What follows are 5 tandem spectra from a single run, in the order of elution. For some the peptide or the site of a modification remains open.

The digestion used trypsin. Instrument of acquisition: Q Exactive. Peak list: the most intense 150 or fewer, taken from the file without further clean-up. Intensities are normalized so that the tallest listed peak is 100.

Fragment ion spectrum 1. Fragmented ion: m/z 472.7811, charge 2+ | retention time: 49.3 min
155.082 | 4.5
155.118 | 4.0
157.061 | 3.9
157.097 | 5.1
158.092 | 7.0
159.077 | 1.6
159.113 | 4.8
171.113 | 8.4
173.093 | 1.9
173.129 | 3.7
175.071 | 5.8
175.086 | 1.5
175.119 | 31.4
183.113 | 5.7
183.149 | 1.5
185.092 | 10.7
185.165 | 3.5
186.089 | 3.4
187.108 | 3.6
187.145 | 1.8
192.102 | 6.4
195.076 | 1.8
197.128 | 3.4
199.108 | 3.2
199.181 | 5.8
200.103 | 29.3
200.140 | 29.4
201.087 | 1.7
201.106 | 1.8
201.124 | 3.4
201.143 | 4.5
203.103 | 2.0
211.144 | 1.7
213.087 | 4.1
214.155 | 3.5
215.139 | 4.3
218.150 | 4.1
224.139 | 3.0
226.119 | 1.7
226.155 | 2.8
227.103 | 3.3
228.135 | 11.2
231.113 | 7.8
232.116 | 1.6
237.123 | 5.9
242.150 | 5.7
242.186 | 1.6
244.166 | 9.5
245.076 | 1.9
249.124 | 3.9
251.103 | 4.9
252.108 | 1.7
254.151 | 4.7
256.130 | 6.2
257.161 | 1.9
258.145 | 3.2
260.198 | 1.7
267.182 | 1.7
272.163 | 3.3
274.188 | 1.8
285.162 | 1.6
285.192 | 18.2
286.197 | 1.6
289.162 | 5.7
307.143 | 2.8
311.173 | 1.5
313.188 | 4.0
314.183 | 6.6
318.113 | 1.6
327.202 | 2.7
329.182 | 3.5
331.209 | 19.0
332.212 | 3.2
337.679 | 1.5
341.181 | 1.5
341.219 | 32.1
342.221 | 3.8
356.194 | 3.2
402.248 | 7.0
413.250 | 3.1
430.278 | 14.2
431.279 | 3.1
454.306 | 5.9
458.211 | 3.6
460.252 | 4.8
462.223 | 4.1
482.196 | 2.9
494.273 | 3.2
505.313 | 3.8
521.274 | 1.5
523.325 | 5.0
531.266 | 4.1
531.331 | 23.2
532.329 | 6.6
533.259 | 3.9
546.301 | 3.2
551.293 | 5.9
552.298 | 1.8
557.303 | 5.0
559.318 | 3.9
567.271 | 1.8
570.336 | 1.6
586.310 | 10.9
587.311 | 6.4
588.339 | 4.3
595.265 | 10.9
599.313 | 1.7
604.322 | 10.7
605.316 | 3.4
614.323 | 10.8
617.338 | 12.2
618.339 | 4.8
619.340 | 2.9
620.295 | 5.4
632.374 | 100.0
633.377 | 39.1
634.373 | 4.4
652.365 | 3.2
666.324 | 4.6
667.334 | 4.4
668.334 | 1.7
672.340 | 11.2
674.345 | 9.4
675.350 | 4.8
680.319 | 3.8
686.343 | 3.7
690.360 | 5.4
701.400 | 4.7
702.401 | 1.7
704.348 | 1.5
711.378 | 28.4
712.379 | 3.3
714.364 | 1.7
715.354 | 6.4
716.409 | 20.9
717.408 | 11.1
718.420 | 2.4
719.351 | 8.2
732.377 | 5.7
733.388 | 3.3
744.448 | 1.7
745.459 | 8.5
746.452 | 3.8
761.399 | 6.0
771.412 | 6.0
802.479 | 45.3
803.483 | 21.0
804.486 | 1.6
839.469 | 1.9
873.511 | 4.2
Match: AAGITTVGVR
ID confidence: probable
Chemical formula: C40H73N13O13
Calculated mass: 943.5451 Da
Intensity explained: 40%
Annotated peaks: 158.092 -> y1-NH3 | 175.119 -> y1 | 200.103 -> b3 | 201.106 -> b3 isotope | 242.150 -> internal AGI | 254.151 -> internal GIT-H2O | 257.161 -> y2-NH3 | 258.145 -> internal TVG | 272.163 -> internal GIT | 274.188 -> y2 | 285.192 -> a4 | 286.197 -> a4 isotope | 313.188 -> b4 | 314.183 -> y3-NH3 | 331.209 -> y3 | 332.212 -> y3 isotope | 413.250 -> y4-NH3 | 430.278 -> y4 | 431.279 -> y4 isotope | 531.331 -> y5 | 532.329 -> y5 isotope | 632.374 -> y6 | 633.377 -> y6 isotope | 745.459 -> y7 | 802.479 -> y8 | 803.483 -> y8 isotope | 804.486 -> y8 2nd isotope | 873.511 -> y9

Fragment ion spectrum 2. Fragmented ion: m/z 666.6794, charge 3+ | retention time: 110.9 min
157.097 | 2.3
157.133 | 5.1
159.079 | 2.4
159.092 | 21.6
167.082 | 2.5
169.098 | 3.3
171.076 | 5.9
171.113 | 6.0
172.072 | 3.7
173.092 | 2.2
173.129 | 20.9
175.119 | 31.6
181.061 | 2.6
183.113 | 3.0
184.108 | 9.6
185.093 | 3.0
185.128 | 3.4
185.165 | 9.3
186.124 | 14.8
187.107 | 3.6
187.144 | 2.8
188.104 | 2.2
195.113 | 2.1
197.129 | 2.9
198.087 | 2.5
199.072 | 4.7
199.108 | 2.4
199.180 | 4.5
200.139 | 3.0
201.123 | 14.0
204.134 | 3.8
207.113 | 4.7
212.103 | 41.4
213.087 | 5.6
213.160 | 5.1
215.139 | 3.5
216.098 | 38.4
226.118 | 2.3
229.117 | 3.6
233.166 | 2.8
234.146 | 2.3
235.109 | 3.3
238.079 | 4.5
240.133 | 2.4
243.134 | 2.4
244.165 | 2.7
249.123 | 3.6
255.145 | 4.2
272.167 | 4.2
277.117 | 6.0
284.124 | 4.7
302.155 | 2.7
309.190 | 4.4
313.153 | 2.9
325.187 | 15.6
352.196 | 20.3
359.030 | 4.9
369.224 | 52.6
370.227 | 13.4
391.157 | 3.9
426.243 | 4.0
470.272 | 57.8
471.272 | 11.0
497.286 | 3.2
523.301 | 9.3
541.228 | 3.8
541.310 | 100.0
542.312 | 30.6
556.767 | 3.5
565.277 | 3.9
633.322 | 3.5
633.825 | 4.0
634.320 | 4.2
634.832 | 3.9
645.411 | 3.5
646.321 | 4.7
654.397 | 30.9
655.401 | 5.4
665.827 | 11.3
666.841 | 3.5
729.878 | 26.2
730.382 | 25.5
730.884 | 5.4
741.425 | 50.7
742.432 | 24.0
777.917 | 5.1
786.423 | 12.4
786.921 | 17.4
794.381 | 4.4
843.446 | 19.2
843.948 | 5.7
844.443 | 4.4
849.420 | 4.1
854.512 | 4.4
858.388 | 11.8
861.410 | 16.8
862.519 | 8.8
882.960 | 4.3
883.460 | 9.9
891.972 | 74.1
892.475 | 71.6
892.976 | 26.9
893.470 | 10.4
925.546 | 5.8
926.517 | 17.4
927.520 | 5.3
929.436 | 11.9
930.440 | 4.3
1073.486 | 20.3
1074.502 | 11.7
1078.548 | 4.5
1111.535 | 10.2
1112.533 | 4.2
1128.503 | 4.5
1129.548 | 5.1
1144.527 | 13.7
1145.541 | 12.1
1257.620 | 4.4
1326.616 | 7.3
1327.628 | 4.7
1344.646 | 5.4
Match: TNPNLGLEPDALSLATPPR, carrying a sodium ion in place of a proton (+21.982 Da) at an undetermined site
ID confidence: probable
Annotated peaks: 157.133 -> internal AL-CO | 171.113 -> internal LG | 173.092 -> internal AT | 173.129 -> internal LS-CO | 175.119 -> y1 | 183.113 -> internal LS-H2O | 184.108 -> internal NP-CO | 185.093 -> internal PD-CO | 185.128 -> internal AL | 188.104 -> a2 | 195.113 -> internal PP | 198.087 -> b2-H2O | 199.072 -> b2-NH3 | 199.108 -> internal TP | 201.123 -> internal LS | 212.103 -> internal NP | 213.087 -> internal PD | 216.098 -> b2 | 255.145 -> y2-NH3 | 284.124 -> internal PDA | 313.153 -> b3 | 325.187 -> internal PNL | 352.196 -> y3-NH3 | 369.224 -> y3 | 370.227 -> y3 isotope | 470.272 -> y4 | 471.272 -> y4 isotope | 523.301 -> y5-H2O | 541.310 -> y5 | 542.312 -> y5 isotope | 646.321 -> internal PNLGLE[Cation:Na] | 654.397 -> y6 | 655.401 -> y6 isotope | 729.878 -> y14^2 | 730.382 -> y14^2 isotope | 730.884 -> y14^2 2nd isotope | 741.425 -> y7 | 742.432 -> y7 isotope | 777.917 -> y15-NH3^2 | 786.423 -> y15^2 | 786.921 -> y15^2 isotope | 843.446 -> y16^2 | 843.948 -> y16^2 isotope | 844.443 -> y16^2 2nd isotope | 854.512 -> y8 | 861.410 -> b8 | 882.960 -> y17-H2O^2 | 883.460 -> y17-NH3^2 | 891.972 -> y17^2 | 892.475 -> y17^2 isotope | 892.976 -> y17^2 2nd isotope | 893.470 -> y17^2 3rd isotope | 925.546 -> y9 | 1073.486 -> b10 | 1144.527 -> b11 | 1257.620 -> b12 | 1326.616 -> b13-H2O | 1327.628 -> b13-H2O isotope | 1344.646 -> b13

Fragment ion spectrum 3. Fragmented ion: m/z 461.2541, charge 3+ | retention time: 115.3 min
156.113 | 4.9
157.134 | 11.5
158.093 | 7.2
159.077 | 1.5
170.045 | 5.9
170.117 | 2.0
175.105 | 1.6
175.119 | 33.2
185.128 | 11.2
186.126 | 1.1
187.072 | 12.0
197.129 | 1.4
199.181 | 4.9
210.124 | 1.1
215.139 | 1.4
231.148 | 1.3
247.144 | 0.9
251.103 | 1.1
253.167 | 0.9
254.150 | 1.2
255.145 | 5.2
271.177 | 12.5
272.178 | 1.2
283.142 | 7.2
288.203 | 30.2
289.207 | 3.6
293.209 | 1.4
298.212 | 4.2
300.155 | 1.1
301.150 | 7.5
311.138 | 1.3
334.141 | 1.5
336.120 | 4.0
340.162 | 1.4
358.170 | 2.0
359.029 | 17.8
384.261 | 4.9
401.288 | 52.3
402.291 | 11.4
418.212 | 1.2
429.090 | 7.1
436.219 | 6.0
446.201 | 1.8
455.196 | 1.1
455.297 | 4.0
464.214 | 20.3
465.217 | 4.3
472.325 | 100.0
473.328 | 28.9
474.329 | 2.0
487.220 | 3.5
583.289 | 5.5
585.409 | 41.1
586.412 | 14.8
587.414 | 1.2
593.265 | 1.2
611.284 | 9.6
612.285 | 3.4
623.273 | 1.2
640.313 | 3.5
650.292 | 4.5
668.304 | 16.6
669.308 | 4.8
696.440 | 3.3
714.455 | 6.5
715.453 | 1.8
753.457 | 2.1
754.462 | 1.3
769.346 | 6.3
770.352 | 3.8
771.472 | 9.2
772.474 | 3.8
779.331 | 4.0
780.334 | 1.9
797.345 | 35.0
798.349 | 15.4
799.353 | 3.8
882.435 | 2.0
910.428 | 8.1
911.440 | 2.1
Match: KGDYFGELALIR
ID confidence: confident
Chemical formula: C64H100N16O18
Calculated mass: 1380.7402 Da
Intensity explained: 88%
Annotated peaks: 157.134 -> internal LA-CO | 158.093 -> y1-NH3 | 159.077 -> internal GE-CO | 175.119 -> y1 | 185.128 -> internal LA | 186.126 -> b2 | 187.072 -> internal GE | 271.177 -> y2-NH3 | 272.178 -> y2-NH3 isotope | 283.142 -> b3-H2O | 288.203 -> y2 | 289.207 -> y2 isotope | 293.209 -> y5^2 | 298.212 -> internal LAL | 300.155 -> internal GEL | 301.150 -> b3 | 311.138 -> internal YF | 334.141 -> internal FGE | 336.120 -> internal GDY | 384.261 -> y3-NH3 | 401.288 -> y3 | 402.291 -> y3 isotope | 436.219 -> a4 | 446.201 -> b4-H2O | 455.297 -> y4-NH3 | 464.214 -> b4 | 465.217 -> b4 isotope | 472.325 -> y4 | 473.328 -> y4 isotope | 474.329 -> y4 2nd isotope | 583.289 -> a5 | 585.409 -> y5 | 586.412 -> y5 isotope | 587.414 -> y5 2nd isotope | 593.265 -> b5-H2O | 611.284 -> b5 | 612.285 -> b5 isotope | 640.313 -> a6 | 650.292 -> b6-H2O | 668.304 -> b6 | 669.308 -> b6 isotope | 696.440 -> y6-H2O | 714.455 -> y6 | 715.453 -> y6 isotope | 753.457 -> y7-H2O | 754.462 -> y7-H2O isotope | 771.472 -> y7 | 772.474 -> y7 isotope | 779.331 -> b7-H2O | 780.334 -> b7-H2O isotope | 797.345 -> b7 | 798.349 -> b7 isotope | 799.353 -> b7 2nd isotope | 882.435 -> a8 | 910.428 -> b8

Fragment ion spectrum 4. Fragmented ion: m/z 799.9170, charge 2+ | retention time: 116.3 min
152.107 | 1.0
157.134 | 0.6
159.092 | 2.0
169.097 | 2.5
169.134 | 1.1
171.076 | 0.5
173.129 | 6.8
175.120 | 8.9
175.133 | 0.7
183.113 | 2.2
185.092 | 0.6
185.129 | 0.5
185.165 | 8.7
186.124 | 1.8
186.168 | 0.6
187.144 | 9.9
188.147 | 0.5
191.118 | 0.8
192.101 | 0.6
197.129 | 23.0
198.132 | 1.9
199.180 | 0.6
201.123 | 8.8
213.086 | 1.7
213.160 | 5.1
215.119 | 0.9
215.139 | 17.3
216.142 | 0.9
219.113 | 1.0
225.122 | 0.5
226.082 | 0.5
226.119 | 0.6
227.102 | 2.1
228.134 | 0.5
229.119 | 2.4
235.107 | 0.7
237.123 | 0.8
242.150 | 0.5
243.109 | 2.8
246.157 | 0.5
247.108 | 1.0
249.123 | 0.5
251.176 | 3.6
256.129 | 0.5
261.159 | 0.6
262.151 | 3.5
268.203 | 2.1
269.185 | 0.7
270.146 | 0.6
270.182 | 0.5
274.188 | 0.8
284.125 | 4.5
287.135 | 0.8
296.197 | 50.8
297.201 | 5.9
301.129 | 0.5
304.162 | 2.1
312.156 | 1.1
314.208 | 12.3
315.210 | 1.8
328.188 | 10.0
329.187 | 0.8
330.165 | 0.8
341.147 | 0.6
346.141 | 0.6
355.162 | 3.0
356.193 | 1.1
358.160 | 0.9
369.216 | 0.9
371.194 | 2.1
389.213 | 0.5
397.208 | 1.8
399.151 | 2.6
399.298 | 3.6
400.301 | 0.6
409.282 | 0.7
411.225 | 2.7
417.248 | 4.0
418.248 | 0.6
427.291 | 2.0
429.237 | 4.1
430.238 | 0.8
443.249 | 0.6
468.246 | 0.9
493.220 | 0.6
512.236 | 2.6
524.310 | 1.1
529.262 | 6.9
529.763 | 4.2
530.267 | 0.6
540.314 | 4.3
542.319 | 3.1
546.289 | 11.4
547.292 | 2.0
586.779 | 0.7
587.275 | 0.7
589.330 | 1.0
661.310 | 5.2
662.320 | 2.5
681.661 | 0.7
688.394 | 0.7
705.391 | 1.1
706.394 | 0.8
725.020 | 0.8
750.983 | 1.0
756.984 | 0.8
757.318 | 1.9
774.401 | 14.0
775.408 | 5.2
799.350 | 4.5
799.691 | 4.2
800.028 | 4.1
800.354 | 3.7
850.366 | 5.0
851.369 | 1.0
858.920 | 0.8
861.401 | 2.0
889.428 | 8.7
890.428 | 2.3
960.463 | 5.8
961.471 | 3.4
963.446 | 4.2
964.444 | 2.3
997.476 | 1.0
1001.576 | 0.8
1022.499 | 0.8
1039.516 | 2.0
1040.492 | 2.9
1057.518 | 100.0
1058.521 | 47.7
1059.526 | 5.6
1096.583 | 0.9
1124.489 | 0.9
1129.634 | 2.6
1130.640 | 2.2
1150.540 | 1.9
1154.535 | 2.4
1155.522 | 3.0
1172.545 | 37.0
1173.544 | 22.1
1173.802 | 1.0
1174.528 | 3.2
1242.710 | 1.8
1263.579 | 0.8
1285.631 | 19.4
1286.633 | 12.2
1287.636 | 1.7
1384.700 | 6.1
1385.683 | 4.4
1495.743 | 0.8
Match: no confident match

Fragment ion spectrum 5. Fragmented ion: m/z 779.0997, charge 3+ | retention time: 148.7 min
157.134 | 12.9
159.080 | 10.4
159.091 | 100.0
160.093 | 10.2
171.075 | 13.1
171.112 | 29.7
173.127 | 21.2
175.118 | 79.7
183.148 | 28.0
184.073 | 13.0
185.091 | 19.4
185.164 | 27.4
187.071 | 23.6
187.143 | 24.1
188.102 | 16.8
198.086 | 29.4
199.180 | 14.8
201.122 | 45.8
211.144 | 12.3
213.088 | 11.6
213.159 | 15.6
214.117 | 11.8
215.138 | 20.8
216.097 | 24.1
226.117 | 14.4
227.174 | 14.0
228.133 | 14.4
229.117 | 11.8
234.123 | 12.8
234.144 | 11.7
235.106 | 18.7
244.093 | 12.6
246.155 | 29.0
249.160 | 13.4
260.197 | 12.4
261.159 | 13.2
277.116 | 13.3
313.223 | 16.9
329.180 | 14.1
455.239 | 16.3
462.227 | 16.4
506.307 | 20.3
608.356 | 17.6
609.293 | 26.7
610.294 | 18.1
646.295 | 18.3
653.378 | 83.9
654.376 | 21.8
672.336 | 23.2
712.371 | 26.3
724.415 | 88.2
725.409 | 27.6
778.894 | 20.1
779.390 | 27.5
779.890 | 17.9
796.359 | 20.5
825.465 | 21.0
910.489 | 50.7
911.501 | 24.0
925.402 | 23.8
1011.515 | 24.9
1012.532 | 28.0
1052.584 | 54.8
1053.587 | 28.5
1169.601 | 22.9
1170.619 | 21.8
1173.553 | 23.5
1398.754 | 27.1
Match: AVGLAHYLIGGIGTTWAFFLAR via the M+1 peak
ID confidence: likely
Alternatives: AVGLAHYLLGGIGTTWAFFLAR via the M+1 peak, unlikely
Mass alone cannot separate the I and L versions.
Annotated peaks (top candidate): 159.091 -> imm(W) | 160.093 -> imm(W) isotope | 171.112 -> b2 | 175.118 -> y1 | 199.180 -> internal LI-CO | 227.174 -> internal LI | 228.133 -> b3 | 246.155 -> y2 | 261.159 -> internal FL | 329.180 -> internal GIGT | 506.307 -> y4 | 653.378 -> y5 | 654.376 -> y5 isotope | 712.371 -> b7 | 724.415 -> y6 | 825.465 -> b8 | 910.489 -> y7 | 1052.584 -> b11 | 1053.587 -> b11 isotope | 1169.601 -> y10